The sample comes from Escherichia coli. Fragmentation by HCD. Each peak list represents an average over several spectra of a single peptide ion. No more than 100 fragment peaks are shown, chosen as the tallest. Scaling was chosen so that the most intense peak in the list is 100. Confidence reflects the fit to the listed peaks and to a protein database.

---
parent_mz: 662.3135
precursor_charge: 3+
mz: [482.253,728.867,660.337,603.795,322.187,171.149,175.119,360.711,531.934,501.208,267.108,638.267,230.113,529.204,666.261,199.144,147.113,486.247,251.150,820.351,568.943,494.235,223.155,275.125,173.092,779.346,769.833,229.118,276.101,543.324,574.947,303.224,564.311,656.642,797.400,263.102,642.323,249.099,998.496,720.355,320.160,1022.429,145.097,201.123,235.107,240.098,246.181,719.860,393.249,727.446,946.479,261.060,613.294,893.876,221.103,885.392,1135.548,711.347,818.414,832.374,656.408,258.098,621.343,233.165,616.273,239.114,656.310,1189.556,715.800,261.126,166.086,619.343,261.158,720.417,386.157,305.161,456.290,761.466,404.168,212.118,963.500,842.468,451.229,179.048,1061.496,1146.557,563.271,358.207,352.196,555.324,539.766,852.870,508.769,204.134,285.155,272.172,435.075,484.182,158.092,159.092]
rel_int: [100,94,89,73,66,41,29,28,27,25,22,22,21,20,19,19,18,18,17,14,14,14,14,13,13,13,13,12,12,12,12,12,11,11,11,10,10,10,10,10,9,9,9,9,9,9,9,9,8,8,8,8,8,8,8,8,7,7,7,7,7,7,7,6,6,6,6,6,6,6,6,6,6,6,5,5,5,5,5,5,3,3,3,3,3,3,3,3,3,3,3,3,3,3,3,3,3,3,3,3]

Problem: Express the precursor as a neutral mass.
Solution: Evaluating 3 × (m/z − 1.00728) gives 1983.919 Da.

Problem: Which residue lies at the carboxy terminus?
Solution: Arginine, symbol R.

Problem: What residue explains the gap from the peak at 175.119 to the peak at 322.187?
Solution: For a gap of 147.068, the match is phenylalanine (F), with residue mass 147.068.

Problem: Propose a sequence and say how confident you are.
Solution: FDEHHLGADGADRIEFR (99%)

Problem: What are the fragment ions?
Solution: y1-NH3 at 158.09 | y1 at 175.12 | internal HL-CO at 223.16 | a2 at 235.11 | internal EH-CO at 239.11 | internal EH-H2O at 249.10 | internal HL at 251.15 | b2 at 263.10 | internal EH at 267.11 | internal HH at 275.13 | y2-NH3 at 305.16 | y2 at 322.19 | y5-NH3++ at 352.20 | y5++ at 360.71 | internal EHH-H2O at 386.16 | internal EHH at 404.17 | y3 at 451.23 | y8++ at 482.25 | a4 at 501.21 | b4 at 529.20 | y14+++ at 531.93 | y9++ at 539.77 | y4 at 564.31 | y15+++ at 574.95 | y11++ at 603.80 | y16+++ at 613.29 | a5 at 638.27 | precursor-H2O+++ at 656.31 | precursor-NH3+++ at 656.64 | y12++ at 660.34 | b5 at 666.26 | y13-H2O++ at 719.86 | y13-NH3++ at 720.36 | y5 at 720.42 | y13++ at 728.87 | b6 at 779.35 | y14++ at 797.40 | y6-NH3 at 818.41 | b15++ at 832.37 | y8-NH3 at 946.48 | y8 at 963.50 | b9 at 1022.43 | y9-NH3 at 1061.50 | y11-NH3 at 1189.56